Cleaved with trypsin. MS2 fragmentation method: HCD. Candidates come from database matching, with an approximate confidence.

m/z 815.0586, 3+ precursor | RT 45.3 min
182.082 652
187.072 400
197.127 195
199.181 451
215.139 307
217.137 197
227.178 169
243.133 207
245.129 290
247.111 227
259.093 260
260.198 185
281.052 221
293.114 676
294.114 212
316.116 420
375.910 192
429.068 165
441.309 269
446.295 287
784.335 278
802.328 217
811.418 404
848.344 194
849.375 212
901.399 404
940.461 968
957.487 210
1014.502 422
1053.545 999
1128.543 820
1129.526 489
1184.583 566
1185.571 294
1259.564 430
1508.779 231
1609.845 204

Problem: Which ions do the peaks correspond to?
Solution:
260.198,y2
446.295,y4
811.418,y7
940.461,y8
1053.545,y9
1184.583,y10
293.114,b2
802.328,b7
901.399,b8
1014.502,b9
1128.543,b10
1259.564,b11
215.139,y4-NH3^2
784.335,b7-H2O
243.133,internal-LE

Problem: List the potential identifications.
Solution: EYGSHIDVLNMMLEDYSSVLK
Confidence: 0.99

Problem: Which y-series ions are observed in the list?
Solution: y2, y4, y7, y8, y9 and y10.

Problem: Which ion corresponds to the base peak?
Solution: What appears at m/z 1053.545 is y9, namely the last 9 residues (LEDYSSVLK), charge 1+.